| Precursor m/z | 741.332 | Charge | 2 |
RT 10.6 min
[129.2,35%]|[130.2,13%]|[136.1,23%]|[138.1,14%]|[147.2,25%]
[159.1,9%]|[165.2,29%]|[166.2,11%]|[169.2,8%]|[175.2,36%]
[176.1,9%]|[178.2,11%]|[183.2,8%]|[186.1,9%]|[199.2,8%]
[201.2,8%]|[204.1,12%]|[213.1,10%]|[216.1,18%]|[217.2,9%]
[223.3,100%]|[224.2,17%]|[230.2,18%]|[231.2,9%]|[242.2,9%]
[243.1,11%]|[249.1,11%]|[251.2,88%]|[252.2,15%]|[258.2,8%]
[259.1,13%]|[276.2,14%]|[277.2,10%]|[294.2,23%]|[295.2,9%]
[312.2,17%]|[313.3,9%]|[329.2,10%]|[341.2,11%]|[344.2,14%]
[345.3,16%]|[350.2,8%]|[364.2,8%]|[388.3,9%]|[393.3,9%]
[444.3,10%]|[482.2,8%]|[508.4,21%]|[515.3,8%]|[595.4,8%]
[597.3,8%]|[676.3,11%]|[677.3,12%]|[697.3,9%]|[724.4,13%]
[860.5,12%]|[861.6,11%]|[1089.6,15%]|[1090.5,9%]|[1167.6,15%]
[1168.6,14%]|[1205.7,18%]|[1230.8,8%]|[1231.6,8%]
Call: HLSESQYEDVM[+15.9949]K
Estimated confidence: 0.99
PTMs: oxidation on M11; Elemental formula: C62H96N16O24S; Explained intensity: 38%; Bond coverage: 5 of 11; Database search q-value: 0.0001; Protein match: Translocation protein SEC63 homolog (412505, A0A7M7R7T9); Taxon: Apis mellifera; Precursor neutral mass: 1480.649 Da; Residues whose order the peaks leave open: H1-L2, S3-E8
Explained peaks:
mz,ion
129.2,y1-H2O
136.1,Y immonium
147.2,y1
223.3,a2
251.2,b2
276.2,y2-H2O
294.2,y2
393.3,y3
508.4,y4
1089.6,b9
1090.5,b9 13C
1231.6,y10

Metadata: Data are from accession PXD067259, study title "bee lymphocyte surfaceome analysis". The sample was obtained from Apis mellifera. Conditions of this sample: material: hemocytes; extract: cell-surface tryptic shaving peptides. Protein digestion was performed with trypsin. Peptides were fragmented with HCD and the spectra were recorded on Orbitrap Exploris 240. MS2 resolution: low (0.5 m/z tolerance).